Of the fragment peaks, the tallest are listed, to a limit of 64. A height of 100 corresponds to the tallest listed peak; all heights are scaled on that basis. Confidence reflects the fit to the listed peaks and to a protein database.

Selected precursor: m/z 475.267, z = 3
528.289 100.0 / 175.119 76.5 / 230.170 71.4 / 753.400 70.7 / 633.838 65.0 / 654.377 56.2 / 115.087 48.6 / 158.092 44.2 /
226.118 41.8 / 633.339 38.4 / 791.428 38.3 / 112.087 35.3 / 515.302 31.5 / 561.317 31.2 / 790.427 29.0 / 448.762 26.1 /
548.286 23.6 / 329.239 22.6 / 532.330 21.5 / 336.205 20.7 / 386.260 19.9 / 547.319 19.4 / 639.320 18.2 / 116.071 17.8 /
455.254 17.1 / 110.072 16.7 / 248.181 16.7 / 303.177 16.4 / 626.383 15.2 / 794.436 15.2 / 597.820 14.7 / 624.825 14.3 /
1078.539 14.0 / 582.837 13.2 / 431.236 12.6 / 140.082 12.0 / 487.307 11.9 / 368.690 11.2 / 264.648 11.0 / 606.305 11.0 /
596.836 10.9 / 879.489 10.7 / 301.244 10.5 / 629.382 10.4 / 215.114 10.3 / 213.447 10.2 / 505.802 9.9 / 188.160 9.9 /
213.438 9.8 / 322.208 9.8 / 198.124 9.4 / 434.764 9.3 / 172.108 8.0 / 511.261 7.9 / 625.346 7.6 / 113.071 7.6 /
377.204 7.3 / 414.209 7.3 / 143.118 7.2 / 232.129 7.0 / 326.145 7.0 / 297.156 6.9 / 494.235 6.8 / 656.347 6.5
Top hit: (+229.16)-VGERPQPQAGR
Confidence: 0.99
Elemental formula: C57[13C]4H103N20[15N]O18 | Monoisotopic mass: 1422.7894 Da | Neutral mass: 1422.779 Da
Marked peaks:
* 528.289 = y5
* 175.119 = y1
* 230.170 = intact tag
* 753.400 = y7
* 654.377 = b4-NH3
* 158.092 = y1-NH3
* 226.118 = internal-PQ
* 112.087 = immonium R-NH3
* 515.302 = b3
* 561.317 = b8 2+
* 448.762 = b6 2+
* 548.286 = y10 2+
* 329.239 = b1
* 336.205 = b4 2+
* 386.260 = b2
* 639.320 = y6-NH3
* 455.254 = y8 2+
* 303.177 = y3
* 1078.539 = y10-NH3
* 431.236 = y4
* 487.307 = a3
* 368.690 = y7-NH3 2+
* 264.648 = y5 2+
* 596.836 = b9 2+
* 879.489 = b6-NH3
* 301.244 = a1
* 215.114 = y2-NH3
* 198.124 = internal-PQ-CO
* 511.261 = y5-NH3
* 625.346 = b10 2+
* 377.204 = y7 2+
* 414.209 = y4-NH3
* 297.156 = internal-PQA
* 656.347 = y6

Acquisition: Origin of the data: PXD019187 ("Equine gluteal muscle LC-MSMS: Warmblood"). Taxon: Equus caballus. The sample: strain: Warmblood; material: gluteus medius muscle; mixed groups: myofibrillar myopathy and control horses in one TMT10 set; extract: RIPA buffer protein extract, tryptic peptides. Protease used: trypsin. Instrument | Q Exactive HF.